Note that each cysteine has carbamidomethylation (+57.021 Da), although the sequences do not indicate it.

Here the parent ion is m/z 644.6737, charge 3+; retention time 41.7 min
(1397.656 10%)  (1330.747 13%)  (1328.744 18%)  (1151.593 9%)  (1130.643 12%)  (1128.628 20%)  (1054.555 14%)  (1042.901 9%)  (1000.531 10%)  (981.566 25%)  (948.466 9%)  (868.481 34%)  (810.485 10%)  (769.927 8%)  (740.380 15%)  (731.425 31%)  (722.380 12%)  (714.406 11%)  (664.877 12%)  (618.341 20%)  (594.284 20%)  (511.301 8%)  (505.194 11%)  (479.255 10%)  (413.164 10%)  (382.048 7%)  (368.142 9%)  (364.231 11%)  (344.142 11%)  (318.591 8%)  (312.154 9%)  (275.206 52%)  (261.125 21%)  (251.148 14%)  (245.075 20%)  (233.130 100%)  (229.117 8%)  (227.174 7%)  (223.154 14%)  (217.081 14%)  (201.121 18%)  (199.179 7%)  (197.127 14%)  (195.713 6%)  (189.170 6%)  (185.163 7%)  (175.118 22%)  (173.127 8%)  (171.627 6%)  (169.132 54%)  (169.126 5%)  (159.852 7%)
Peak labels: 275.206 [y2 +KK]; 618.341 [y5 +VED]; 731.425 [y6 +L]; 868.481 [y7 +H]; 981.566 [y8 +L]; 1128.628 [y9 +F]; 1328.744 [y11 +SL]; 664.877 [y11++]; 714.406 [y12++ +V]; 261.125 [b2 +M[Oxidation]L]; 505.194 [b4 +DE]; 769.927 [y13-H2O++]; 197.127 [b2-CH4SO]; 312.154 [b3-CH4SO]; 740.380 [b7-CH4SO]; 1000.531 [b9-CH4SO]; 233.130 [a2]; 173.127 [internal SL-CO]; 201.121 [internal SL]; 217.081 [internal DE-CO]; 223.154 [internal LH-CO]; 229.117 [internal LD]; 245.075 [internal DE]; 251.148 [internal LH]; 344.142 [internal DEV]; 364.231 [internal LHL]; 479.255 [internal HLVE]; 511.301 [internal LFLH]
Top candidate: M[Oxidation]LDEVSLFLHLVEDKK - 99%
Chemical formula: C87H142N20O27S
Theoretical neutral mass: 1931.0074 Da
Precursor mass error: -4.2 ppm
Matched intensity: 66%
Bonds covered: 9 of 15
Protein: histidine kinase (Fjoh_3354, A5FEK4)
Organism: Flavobacterium johnsoniae
Observed mass: 1930.999 Da

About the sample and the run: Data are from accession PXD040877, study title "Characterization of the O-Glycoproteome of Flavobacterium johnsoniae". Species of origin: Flavobacterium johnsoniae UW101. Sample conditions: strain: UW101; material: soluble fraction; extract: SDS-PAGE gel bands, trypsin digest. The peptides result from digestion with trypsin. For these measurements the instrument was Orbitrap Fusion Lumos.